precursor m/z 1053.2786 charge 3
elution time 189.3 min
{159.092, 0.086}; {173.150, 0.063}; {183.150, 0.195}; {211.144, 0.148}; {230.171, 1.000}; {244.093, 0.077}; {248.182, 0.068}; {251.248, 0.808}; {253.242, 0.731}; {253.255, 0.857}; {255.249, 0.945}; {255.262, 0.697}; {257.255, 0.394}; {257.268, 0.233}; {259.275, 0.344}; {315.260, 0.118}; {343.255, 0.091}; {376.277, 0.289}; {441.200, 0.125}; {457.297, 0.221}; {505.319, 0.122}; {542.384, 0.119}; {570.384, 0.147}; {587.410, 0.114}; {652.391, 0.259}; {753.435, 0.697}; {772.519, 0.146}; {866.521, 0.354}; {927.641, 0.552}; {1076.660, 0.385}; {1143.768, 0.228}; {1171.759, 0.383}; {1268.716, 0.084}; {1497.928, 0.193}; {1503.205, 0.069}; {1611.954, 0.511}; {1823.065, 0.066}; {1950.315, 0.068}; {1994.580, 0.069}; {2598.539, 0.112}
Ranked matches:
* [TMT6plex]-INLK[TMT6plex]PFPLDDINENPLLTFEK[TMT6plex] 99%
Elemental formula: C139[13C]12H240N29[15N]3O40
Cleavages seen: 12 of 20
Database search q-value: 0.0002
From protein: DUF4773 domain-containing protein (MGAL_10B080228, A0A8B6C8C8)
Location: 203-223
Species: Mytilus galloprovincialis
Measured neutral mass: 3156.814 Da
Order taken from the database: P5-F6, P7-D10, I11-N14, P15-L16
Peak labels: whole tag 230.171, a1 315.260, b1 343.255, y1 376.277, PLDD internal 441.200, b2 457.297, y2 505.319, a3 542.384, b3 570.384, y3 652.391, y4 753.435, y5 866.521, b4 927.641, y7 1076.660, a6 1143.768, b6 1171.759, b10 1611.954

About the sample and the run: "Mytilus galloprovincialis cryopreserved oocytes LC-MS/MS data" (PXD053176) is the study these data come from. Sample from Mytilus galloprovincialis. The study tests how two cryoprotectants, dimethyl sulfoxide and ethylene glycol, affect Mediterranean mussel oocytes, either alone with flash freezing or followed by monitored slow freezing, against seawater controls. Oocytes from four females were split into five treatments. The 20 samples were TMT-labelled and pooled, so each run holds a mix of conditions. The digestion used trypsin. Which instrument? LTQ Orbitrap Elite.